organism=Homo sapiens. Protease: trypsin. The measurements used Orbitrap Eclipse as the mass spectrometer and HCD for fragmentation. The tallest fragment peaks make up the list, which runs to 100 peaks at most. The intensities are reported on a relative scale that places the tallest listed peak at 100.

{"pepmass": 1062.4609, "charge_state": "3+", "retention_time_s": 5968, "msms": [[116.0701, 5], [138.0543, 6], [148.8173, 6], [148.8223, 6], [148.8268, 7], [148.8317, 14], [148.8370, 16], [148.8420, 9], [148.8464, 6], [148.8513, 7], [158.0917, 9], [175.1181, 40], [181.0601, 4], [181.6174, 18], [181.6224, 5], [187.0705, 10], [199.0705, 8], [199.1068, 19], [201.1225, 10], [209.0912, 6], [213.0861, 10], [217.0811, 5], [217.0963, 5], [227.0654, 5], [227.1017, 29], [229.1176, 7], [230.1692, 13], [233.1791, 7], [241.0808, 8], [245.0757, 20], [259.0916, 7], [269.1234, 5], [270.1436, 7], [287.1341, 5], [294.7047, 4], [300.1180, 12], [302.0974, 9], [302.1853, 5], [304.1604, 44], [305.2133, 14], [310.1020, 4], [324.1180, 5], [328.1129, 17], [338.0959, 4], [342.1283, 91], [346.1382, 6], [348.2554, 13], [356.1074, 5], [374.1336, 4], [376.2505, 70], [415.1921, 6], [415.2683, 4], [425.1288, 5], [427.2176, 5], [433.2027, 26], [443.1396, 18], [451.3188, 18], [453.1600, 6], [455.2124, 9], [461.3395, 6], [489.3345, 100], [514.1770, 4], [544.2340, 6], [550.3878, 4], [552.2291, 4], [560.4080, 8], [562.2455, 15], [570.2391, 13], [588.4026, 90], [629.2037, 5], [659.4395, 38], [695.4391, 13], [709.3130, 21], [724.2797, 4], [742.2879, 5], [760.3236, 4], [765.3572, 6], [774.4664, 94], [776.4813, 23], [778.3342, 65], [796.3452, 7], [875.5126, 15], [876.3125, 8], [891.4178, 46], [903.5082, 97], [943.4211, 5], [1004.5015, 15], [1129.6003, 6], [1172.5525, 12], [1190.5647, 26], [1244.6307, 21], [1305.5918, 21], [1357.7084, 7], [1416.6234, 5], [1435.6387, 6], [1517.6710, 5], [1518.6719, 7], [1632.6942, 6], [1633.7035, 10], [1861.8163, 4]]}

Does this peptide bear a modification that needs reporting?
Yes, the peptide bears a TMTpro tag on the N-terminus, phosphorylation on T12 and phosphorylation on S19.

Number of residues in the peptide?
It contains 24 residues.

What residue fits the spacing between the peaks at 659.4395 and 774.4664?
The residue mass of aspartate (D) is 115.0269, which matches the gap of 115.0269.

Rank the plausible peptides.
[TMTpro]-ALVADEPEDLDT[Phospho]EDEGLIS[Phospho]FEEER (99%)

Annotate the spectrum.
158.0917 = y1-NH3+ | 175.1181 = y1+ | 187.0705 = internal AD | 199.1068 = internal EP-CO | 201.1225 = internal DL-CO | 209.0912 = internal EP-H2O | 217.0811 = internal DE-CO | 227.0654 = internal DE-H2O | 227.1017 = internal EP | 229.1176 = internal DL | 241.0808 = internal EE-H2O | 245.0757 = internal DE | 259.0916 = internal EE | 287.1341 = y2-NH3+ | 302.0974 = internal DEG | 304.1604 = y2+ | 305.2133 = intact tag | 324.1180 = internal DEP-H2O | 342.1283 = internal DEP | 348.2554 = a1+ | 376.2505 = b1+ | 415.1921 = y3-H2O+ | 433.2027 = y3+ | 455.2124 = internal PEDL | 461.3395 = a2+ | 489.3345 = b2+ | 544.2340 = y4-H2O+ | 560.4080 = a3+ | 562.2455 = y4+ | 570.2391 = internal PEDLD | 588.4026 = b3+ | 659.4395 = b4+ | 709.3130 = y5+ | 774.4664 = b5+ | 778.3342 = y6-H3PO4+ | 875.5126 = a6+ | 876.3125 = y6+ | 891.4178 = y7-H3PO4+ | 903.5082 = b6+ | 1004.5015 = y8-H3PO4+ | 1129.6003 = b8+ | 1190.5647 = y10-H3PO4+ | 1244.6307 = b9+ | 1305.5918 = y11-H3PO4+ | 1357.7084 = b10+

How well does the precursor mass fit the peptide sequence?
Computed m/z 1062.4602, giving +0.7 ppm error.

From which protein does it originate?
ATP-binding cassette sub-family A member 2 (ABCA2, Q9BZC7), residues 2401 to 2424.

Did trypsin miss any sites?
None.

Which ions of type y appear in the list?
y1, y2, y3, y4, y5 and y6.